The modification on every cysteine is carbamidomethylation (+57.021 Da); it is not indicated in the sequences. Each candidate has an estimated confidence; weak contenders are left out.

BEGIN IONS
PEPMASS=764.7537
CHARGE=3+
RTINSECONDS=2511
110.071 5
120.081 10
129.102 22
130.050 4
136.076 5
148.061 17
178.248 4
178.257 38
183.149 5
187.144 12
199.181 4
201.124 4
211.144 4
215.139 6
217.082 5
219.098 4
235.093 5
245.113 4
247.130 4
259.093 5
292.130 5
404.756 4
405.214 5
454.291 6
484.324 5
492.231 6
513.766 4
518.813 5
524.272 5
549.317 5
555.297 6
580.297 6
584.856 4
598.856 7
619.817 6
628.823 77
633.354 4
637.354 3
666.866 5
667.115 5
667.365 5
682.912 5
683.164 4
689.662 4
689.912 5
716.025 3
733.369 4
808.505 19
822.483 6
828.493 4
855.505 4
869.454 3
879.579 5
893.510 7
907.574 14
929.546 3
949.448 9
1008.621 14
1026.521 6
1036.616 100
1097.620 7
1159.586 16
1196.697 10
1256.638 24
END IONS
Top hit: TILRPLNVEPPLTDLQKSEE (very high)
Mods: none
Mass error: +0.9 ppm
Cleavages seen: 10 of 19
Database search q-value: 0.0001
Measured neutral mass: 2291.239 Da
Stretches of unproven order: T1-I2, L3-R4, P5-N7, P11-L12, T13-D14, L15-Q16, K17-E19
Labelled peaks:
m/z 130.050: y(1)-H2O
m/z 148.061: y(1)
m/z 183.149: internal PL-CO
m/z 187.144: a(2)
m/z 211.144: internal PL
m/z 215.139: b(2)
m/z 217.082: internal TD
m/z 259.093: y(2)-H2O
m/z 404.756: b(7) 2+
m/z 454.291: b(8) 2+
m/z 484.324: b(4)
m/z 492.231: y(4)
m/z 518.813: b(9) 2+
m/z 524.272: internal PPLTD
m/z 580.297: y(10) 2+
m/z 619.817: y(11)-H2O 2+
m/z 628.823: y(11) 2+
m/z 637.354: internal PPLTDL
m/z 733.369: y(6)
m/z 808.505: b(7)
m/z 879.579: a(8)
m/z 907.574: b(8)
m/z 949.448: y(8)
m/z 1008.621: a(9)
m/z 1036.616: b(9)
m/z 1159.586: y(10)
m/z 1256.638: y(11)

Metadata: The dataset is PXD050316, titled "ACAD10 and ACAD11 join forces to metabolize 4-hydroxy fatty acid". Sample species: Homo sapiens. Sample conditions: material: cell lysate affinity pull-down; extract: anti-HA pull-down. Peptides were produced with Glu-C as the protease. Spectra were recorded on Orbitrap Fusion Lumos using HCD fragmentation.